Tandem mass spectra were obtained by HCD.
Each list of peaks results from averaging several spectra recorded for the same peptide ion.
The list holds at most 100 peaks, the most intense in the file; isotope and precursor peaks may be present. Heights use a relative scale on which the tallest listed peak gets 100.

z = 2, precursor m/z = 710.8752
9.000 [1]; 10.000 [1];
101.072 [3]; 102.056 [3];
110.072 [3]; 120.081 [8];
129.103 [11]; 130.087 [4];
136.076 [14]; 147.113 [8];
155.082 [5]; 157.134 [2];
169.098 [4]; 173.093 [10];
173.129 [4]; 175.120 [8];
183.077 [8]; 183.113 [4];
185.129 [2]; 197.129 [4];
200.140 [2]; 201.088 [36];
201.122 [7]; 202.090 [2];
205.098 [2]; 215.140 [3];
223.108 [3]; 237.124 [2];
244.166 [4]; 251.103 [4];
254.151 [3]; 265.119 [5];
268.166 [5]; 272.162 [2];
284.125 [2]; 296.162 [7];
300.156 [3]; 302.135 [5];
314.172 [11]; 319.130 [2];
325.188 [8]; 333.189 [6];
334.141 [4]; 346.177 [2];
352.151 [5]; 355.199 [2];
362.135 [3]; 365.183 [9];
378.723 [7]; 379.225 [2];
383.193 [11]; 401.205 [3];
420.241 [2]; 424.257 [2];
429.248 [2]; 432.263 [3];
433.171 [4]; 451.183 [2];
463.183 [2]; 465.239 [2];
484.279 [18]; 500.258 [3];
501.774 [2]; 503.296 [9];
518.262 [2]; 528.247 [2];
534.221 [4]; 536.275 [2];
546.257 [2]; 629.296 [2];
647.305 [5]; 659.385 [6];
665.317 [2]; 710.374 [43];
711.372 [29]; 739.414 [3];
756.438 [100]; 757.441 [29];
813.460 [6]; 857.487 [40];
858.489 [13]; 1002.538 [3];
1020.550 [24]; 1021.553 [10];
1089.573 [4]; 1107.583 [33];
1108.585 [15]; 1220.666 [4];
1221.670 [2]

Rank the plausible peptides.
EALSYTPGVAVGTR (confidence 99%)

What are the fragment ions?
m/z 102.056: a1
m/z 136.076: imm Y
m/z 155.082: internal-PG
m/z 157.134: internal-AL-CO
m/z 173.093: a2
m/z 173.129: internal-LS-CO
m/z 175.120: y1
m/z 183.077: b2-H2O
m/z 183.113: internal-LS-H2O
m/z 185.129: internal-AL
m/z 201.088: b2
m/z 201.122: internal-LS
m/z 202.090: b2 isotope
m/z 223.108: internal-SY-CO
m/z 237.124: internal-YT-CO
m/z 251.103: internal-SY
m/z 254.151: internal-PGV
m/z 265.119: internal-YT
m/z 272.162: internal-ALS
m/z 296.162: b3-H2O
m/z 314.172: b3
m/z 325.188: internal-PGVA
m/z 333.189: y3
m/z 334.141: internal-SYT-H2O
m/z 352.151: internal-SYT
m/z 355.199: internal-TPGV
m/z 378.723: y8++
m/z 379.225: y8++ isotope
m/z 383.193: b4-H2O
m/z 401.205: b4
m/z 420.241: y9-H2O++
m/z 424.257: internal-PGVAV
m/z 429.248: y9++
m/z 432.263: y4
m/z 465.239: internal-LSYT
m/z 501.774: y10-H2O++
m/z 503.296: y5
m/z 546.257: b5-H2O
m/z 647.305: b6-H2O
m/z 659.385: y7
m/z 665.317: b6
m/z 739.414: y8-NH3
m/z 756.438: y8
m/z 757.441: y8 isotope
m/z 857.487: y9
m/z 858.489: y9 isotope
m/z 1002.538: y10-H2O
m/z 1020.550: y10
m/z 1021.553: y10 isotope
m/z 1089.573: y11-H2O
m/z 1107.583: y11
m/z 1108.585: y11 isotope
m/z 1220.666: y12
m/z 1221.670: y12 isotope

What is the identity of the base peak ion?
The annotation at m/z 756.438 is y8, which stands for the last 8 residues (PGVAVGTR), charge 1+.

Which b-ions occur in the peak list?
b2, b3, b4 and b6.

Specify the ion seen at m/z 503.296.
m/z 503.296 = y5; the last 5 residues (AVGTR), charge 1+.

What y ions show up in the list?
y1, y3, y4, y5, y7, y8, y9, y10, y11 and y12.